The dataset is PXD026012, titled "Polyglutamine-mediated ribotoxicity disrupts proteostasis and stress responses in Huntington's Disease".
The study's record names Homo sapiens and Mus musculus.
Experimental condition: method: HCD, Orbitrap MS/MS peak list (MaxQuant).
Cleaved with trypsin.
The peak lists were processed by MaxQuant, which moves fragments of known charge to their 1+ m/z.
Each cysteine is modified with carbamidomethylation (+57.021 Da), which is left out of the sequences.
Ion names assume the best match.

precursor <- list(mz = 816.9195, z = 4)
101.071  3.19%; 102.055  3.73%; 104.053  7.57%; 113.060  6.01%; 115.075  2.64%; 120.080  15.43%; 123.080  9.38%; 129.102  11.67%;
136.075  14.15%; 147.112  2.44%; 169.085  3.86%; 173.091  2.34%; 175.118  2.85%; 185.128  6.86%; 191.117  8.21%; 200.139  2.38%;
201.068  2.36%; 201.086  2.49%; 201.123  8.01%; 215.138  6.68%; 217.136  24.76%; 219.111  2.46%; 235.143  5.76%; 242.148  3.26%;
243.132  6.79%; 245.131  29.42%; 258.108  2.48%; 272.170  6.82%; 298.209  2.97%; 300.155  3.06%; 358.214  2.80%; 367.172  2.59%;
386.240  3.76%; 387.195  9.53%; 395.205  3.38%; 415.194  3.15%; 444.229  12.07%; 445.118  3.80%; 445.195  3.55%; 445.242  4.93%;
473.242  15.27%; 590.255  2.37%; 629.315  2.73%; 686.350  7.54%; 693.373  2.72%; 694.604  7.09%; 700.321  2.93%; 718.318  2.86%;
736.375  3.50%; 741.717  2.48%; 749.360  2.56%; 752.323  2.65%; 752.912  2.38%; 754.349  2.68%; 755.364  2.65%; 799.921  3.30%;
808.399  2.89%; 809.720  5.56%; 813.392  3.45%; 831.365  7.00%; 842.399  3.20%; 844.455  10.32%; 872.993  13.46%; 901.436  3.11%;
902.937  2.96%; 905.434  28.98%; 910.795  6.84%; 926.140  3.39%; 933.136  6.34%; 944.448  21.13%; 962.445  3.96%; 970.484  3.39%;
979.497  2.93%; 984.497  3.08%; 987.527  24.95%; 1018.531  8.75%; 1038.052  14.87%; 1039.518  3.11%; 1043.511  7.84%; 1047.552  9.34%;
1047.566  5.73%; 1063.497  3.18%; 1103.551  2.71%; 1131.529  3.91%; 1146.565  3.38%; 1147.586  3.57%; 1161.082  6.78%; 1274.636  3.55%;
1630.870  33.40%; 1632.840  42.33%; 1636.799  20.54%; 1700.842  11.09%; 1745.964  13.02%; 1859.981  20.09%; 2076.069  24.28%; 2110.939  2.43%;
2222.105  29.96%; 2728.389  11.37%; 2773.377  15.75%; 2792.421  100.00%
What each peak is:
- y26, 2792.421
- y20, 2222.105
- b2, 245.131
- y18++, 987.527
- a2, 217.136
- b9, 944.448
- y17, 1859.981
- b4, 473.242
- y19++, 1038.052
- y16++, 872.993
- y1-H2O, 129.102
- y2-NH3, 201.123
- b10, 1043.511
- imm M, 104.053
- b8, 831.365
- y4, 386.240
- imm E, 102.055
- imm Q, 101.071
- int. AIL, 298.209
- b3, 358.214
- y1, 147.112
- y2-H2O, 200.139
Best candidate: MLLDPM[Oxidation]GGIVM[Oxidation]TNDGNAILREIQVQHPAAK (good, 90%)
Elemental formula: C139H234N40O44S3
Monoisotopic mass: 3263.6465 Da
Matched intensity: 40%
Bonds covered: 12 of 29
Observed mass: 3263.649 Da